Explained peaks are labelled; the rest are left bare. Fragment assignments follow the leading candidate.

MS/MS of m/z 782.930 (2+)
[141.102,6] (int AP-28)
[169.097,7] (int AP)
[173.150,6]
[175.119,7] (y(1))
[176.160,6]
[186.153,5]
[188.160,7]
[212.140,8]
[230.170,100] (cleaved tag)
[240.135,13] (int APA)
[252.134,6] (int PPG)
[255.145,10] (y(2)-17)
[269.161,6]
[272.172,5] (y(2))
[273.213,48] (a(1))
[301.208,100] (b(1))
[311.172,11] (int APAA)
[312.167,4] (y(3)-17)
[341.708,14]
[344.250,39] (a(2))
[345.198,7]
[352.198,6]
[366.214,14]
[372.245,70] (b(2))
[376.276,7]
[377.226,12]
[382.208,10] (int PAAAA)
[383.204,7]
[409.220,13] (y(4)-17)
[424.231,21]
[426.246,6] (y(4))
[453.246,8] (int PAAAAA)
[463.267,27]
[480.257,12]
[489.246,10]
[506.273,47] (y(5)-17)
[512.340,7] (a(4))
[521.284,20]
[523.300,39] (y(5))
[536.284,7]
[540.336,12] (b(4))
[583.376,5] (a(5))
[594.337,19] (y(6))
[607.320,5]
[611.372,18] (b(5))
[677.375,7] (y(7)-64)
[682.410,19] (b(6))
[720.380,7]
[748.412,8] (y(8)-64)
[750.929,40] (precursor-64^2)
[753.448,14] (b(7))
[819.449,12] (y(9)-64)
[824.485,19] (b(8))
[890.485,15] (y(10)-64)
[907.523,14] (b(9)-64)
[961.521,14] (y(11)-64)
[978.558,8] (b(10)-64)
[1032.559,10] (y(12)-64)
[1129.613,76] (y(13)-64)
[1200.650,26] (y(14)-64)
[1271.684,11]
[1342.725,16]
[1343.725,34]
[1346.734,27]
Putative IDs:
#1 [+229.1629]-AAPAAAAAM[+15.9949]APPGPR [very strong]
Modified residues: a TMT 6/10/11-plex tag on the N-terminus and oxidation on M9; Molecular formula: C65[13C]4H114N19[15N]O19S; Monoisotopic mass: 1563.8394 Da; Protein match: Dihydrolipoyllysine-residue acetyltransferase component of pyruvate dehydrogenase complex, mitochondrial (Dlat, Q8BMF4); Precursor neutral mass: 1563.845 Da

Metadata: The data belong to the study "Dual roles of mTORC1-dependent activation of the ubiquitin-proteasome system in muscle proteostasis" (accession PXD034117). organism=Mus musculus. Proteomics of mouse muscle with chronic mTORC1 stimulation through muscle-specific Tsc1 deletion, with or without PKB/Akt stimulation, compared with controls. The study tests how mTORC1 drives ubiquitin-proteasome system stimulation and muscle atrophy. Recorded for this sample: material: skeletal muscle. The sample was digested using trypsin. The peptides were measured on Q Exactive HF.